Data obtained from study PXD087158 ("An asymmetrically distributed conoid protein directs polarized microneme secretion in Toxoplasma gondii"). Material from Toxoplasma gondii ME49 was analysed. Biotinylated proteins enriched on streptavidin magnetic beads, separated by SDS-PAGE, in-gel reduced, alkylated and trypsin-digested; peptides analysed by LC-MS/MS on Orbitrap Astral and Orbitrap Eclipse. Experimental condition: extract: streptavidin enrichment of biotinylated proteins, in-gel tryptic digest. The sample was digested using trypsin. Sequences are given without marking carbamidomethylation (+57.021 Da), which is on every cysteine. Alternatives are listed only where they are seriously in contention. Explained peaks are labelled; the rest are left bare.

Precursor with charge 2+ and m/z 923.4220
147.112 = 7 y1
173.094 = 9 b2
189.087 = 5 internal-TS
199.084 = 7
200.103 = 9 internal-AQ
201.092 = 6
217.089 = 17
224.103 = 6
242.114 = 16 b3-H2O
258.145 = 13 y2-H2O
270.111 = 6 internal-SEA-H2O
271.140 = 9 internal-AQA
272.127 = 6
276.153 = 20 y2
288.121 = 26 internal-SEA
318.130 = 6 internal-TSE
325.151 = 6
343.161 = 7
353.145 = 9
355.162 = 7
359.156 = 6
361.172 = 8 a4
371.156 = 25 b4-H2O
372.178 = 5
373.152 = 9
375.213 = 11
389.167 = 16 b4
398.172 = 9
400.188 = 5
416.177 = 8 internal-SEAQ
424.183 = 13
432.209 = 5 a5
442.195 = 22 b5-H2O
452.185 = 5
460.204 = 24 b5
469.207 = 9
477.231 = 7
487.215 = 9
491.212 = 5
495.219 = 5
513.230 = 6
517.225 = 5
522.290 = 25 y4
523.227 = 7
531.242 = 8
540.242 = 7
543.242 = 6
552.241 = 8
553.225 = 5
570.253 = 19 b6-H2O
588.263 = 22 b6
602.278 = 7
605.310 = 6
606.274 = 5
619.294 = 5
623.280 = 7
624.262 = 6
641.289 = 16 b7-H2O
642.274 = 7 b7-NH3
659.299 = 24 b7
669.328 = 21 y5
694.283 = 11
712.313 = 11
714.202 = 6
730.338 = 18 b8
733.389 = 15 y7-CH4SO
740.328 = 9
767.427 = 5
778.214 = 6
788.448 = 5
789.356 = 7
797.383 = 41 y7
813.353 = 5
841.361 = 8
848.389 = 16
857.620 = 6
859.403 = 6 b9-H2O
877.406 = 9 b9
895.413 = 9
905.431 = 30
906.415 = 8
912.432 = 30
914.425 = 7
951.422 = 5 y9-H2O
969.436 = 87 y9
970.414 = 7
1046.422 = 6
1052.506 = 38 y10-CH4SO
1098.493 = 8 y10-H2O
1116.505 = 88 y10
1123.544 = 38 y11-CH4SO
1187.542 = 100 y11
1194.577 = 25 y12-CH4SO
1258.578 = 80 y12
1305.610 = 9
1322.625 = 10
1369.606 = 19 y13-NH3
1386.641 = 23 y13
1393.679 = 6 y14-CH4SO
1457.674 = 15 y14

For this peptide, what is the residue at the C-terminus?
It is lysine (K).

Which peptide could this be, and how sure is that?
- ATSEAQAAFGN[Deamidated]GAM[Oxidation]FVEK (confidence 0.98)

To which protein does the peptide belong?
pyruvate carboxylase (TGME49_284190, S8F846), residues 393 to 410.

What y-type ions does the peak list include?
y1, y2, y4, y5, y7, y9, y10, y11, y12, y13 and y14.